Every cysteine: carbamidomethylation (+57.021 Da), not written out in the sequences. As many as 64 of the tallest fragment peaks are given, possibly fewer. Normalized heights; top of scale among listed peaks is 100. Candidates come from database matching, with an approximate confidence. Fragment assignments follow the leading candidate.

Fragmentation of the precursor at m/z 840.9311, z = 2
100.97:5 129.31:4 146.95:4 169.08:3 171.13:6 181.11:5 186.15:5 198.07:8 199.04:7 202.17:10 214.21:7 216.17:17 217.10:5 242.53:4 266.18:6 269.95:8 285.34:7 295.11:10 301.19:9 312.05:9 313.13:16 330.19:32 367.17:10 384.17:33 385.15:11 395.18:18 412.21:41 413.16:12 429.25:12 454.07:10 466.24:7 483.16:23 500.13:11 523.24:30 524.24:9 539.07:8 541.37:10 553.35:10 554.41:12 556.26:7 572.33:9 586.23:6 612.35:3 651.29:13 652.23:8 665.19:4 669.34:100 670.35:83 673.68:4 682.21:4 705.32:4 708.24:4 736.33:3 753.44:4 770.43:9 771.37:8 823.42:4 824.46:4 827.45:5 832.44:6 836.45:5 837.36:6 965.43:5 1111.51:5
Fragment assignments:
- 100.97: a1
- 146.95: y1
- 198.07: b2-H2O
- 216.17: b2
- 312.05: b3-H2O
- 313.13: b3-NH3
- 330.19: b3
- 412.21: b4-NH3
- 413.16: b4-NH3 isotope
- 429.25: b4
- 483.16: b5-NH3
- 500.13: b5
- 553.35: b6-H2O
- 554.41: b6-NH3 or y5-H2O
- 572.33: y5
- 651.29: b7-NH3
- 669.34: y6
- 708.24: b8-NH3
- 753.44: y7-NH3
- 770.43: y7
Best hit: QSNVAAPGDATPPAEKK (high)
Chemical formula: C71H117N21O26; Theoretical neutral mass: 1679.8479 Da; Intensity explained: 46%

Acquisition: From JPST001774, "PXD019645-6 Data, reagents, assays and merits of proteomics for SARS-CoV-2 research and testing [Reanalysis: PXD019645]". The data also support Vero E6 genome annotation and spectral libraries for DIA and PRM assays of viral proteins. The digestion used trypsin. Data were collected on Orbitrap Fusion Lumos. The fragment scans are low resolution (about ±0.5 m/z).